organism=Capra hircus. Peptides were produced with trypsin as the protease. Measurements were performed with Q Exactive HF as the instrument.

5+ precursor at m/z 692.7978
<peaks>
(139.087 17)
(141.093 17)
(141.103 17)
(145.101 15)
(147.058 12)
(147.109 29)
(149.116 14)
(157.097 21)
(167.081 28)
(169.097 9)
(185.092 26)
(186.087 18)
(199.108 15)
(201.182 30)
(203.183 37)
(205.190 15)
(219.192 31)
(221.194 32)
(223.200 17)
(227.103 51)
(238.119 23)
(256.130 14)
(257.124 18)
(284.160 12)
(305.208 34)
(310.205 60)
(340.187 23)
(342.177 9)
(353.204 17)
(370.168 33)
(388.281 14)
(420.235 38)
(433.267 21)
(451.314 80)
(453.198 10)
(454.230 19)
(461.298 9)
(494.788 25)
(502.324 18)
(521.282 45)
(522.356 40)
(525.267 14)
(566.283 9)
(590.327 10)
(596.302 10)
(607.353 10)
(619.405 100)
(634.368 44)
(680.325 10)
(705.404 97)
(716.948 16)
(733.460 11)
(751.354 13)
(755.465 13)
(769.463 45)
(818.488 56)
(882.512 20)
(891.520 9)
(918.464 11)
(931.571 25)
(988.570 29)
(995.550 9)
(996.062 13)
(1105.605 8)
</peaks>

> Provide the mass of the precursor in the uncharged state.
From (m/z − 1.00728) × 5 we get 3458.953 Da.

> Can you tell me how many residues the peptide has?
24 residues in total.

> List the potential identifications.
(+304.21)-DTIALLC(+71.04)K(+304.21)PEPELNAAIPSANPAK(+304.21)
Probability: 90%

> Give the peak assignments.
141.103 (int PA-CO), 157.097 (int PS-CO), 167.081 (int PS-H2O), 169.097 (int PA), 185.092 (int PS), 186.087 (int NA), 199.108 (int PE-CO), 227.103 (int PE), 257.124 (int NAA), 310.205 (y3²⁺), 340.187 (int PEL), 370.168 (int PSAN), 420.235 (b1), 451.314 (y1), 453.198 (int PEPE), 454.230 (int PELN), 494.788 (y7²⁺), 521.282 (b2), 522.356 (y2), 525.267 (int PELNA), 566.283 (int PEPEL), 596.302 (int PELNAA), 607.353 (int C(+71.04)K(+304.21)), 619.405 (y3), 634.368 (b3), 680.325 (int PEPELN), 705.404 (b4), 733.460 (y4), 769.463 (b8²⁺), 818.488 (b5), 882.512 (b10²⁺), 891.520 (y6), 931.571 (b6), 988.570 (y7), 995.550 (b12²⁺), 1105.605 (b7)

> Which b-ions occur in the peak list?
b1, b2, b3, b4, b5, b6, b7, b8, b10 and b12.